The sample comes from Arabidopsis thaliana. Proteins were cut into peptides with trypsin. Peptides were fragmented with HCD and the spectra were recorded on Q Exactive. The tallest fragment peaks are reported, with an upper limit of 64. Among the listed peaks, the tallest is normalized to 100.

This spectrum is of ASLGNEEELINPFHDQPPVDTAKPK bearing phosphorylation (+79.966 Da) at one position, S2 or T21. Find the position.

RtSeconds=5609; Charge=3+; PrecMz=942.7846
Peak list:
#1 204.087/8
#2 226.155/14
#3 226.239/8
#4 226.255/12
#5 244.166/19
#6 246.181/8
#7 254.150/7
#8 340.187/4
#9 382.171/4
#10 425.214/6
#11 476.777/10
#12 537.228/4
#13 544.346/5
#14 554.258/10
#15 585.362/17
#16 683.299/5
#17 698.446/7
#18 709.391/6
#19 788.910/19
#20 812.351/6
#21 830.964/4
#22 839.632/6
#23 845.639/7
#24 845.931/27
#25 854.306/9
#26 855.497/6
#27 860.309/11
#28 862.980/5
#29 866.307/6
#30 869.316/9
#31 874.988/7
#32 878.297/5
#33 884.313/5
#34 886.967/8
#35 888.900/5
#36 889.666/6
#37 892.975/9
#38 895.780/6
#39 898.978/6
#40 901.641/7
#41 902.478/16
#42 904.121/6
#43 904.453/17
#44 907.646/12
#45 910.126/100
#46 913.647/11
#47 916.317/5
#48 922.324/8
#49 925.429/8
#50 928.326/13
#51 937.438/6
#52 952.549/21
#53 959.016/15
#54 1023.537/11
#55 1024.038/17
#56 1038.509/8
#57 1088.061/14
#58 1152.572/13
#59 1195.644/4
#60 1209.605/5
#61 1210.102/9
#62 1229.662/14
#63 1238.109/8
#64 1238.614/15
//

Localized to S2: AS[+79.9663]LGNEEELINPFHDQPPVDTAKPK. S2, not T21, is consistent with y14^2 at 788.910, y15^2 at 845.931 and y9 at 952.549.

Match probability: 0.99
Peak annotations:
- y2, 244.166
- y5, 544.346
- y8, 855.497
- y9, 952.549
- y9^2, 476.777
- y11, 1195.644
- y14^2, 788.910
- y15^2, 845.931
- y16^2, 902.478
- y17^2, 959.016
- y18^2, 1023.537
- y19^2, 1088.061
- y20^2, 1152.572
- y21^2, 1209.605
- y22^2, 1238.109
- y2-18, 226.155
- b3-98, 254.150
- b5-98, 425.214
- b6-98, 554.258
- b7-98, 683.299
- b8-98, 812.351
- b9-98, 925.429
- b10-98, 1038.509
- b17-98^2, 937.438
- precursor-98^3, 910.126
- y18^2 13C, 1024.038
- y21^2 13C, 1210.102
- y22^2 13C, 1238.614